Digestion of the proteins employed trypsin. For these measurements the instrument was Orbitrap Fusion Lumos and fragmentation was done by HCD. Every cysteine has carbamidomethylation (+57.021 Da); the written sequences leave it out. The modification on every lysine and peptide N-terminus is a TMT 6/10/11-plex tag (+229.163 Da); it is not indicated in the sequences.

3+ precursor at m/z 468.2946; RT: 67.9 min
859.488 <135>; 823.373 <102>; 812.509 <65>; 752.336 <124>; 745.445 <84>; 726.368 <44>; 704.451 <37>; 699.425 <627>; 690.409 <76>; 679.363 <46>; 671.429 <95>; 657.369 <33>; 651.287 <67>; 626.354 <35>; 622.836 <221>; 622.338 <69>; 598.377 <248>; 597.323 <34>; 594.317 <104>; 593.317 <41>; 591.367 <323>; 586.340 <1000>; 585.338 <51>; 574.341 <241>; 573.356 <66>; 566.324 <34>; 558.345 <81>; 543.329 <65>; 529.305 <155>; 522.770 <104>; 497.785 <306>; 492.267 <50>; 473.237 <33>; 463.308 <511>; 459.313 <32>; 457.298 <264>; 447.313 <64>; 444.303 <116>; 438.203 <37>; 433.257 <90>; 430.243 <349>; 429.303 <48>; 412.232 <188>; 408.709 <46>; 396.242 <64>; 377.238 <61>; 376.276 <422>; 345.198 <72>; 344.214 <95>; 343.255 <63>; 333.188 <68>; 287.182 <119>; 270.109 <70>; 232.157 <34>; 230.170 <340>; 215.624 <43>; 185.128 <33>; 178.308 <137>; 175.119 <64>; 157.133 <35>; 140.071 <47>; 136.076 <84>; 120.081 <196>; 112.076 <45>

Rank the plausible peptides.
  NLELLQSK | very strong, 99%

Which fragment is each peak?
230.17	tag ion
232.16	y2(2+)
287.18	y3-H2O(2+)
344.21	b1
376.28	y1
429.30	a2
457.30	b2
463.31	y2
558.35	a3
573.36	y3-H2O
574.34	y3-NH3
586.34	b3
591.37	y3
671.43	a4
699.43	b4
704.45	y4
812.51	b5

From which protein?
GDSL esterase/lipase At5g45950 (At5g45950, Q9FJ41), residues 263 to 270; the same sequence is also encoded elsewhere (other genes: 3).

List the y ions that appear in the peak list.
y1, y2, y3 and y4.

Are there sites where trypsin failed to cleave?
None were missed.

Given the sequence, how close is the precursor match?
Taking 468.2938 as the calculated m/z, the error equals +1.6 ppm.